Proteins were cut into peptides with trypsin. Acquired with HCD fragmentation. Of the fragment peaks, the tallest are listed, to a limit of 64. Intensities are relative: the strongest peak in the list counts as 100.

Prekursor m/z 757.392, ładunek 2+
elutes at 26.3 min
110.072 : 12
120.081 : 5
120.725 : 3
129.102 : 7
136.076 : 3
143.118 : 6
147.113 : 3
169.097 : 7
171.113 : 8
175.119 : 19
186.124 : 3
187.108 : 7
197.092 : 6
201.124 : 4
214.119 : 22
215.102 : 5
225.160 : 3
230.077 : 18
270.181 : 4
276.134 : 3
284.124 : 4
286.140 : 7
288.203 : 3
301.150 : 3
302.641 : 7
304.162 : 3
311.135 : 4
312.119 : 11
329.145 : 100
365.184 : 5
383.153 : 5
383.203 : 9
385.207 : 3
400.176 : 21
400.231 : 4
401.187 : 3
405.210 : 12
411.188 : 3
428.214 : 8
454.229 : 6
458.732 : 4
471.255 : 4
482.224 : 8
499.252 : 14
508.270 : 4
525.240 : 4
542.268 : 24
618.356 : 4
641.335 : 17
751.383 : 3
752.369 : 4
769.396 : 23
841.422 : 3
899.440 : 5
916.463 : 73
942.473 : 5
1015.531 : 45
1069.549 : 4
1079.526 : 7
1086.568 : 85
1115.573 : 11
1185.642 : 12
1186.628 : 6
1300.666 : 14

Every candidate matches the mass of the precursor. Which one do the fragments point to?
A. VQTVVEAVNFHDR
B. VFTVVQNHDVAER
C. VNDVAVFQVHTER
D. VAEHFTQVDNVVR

Pick C, VNDVAVFQVHTER. Ion matches (b and y): 1 for A, 2 for B, 17 for C and 2 for D.

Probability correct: 99%
Peak labels: 329.15 (b3); 1086.57 (y9); 916.46 (y7); 1015.53 (y8); 542.27 (y4); 769.40 (y6); 214.12 (b2); 175.12 (y1); 230.08 (internal ND); 641.34 (y5); 1300.67 (y11); 499.25 (b5); 405.21 (y3); 110.07 (immonium H); 1185.64 (y10); 312.12 (b3-NH3); 482.22 (b5-NH3); 171.11 (internal VA); 428.21 (b4); 286.14 (internal DVA); 187.11 (internal DV-CO); 143.12 (internal VA-CO); 197.09 (b2-NH3); 120.08 (immonium F); 215.10 (internal DV); 899.44 (y7-NH3); 1069.55 (y9-NH3); 458.73 (y7^2+); 525.24 (y4-NH3); 311.14 (b3-H2O); 270.18 (internal VAV); 471.26 (a5); 752.37 (y6-NH3); 508.27 (y8^2+); 385.21 (internal DVAV); 301.15 (a3); 304.16 (y2); 751.38 (y6-H2O); 186.12 (a2); 276.13 (internal FQ); 411.19 (b4-NH3)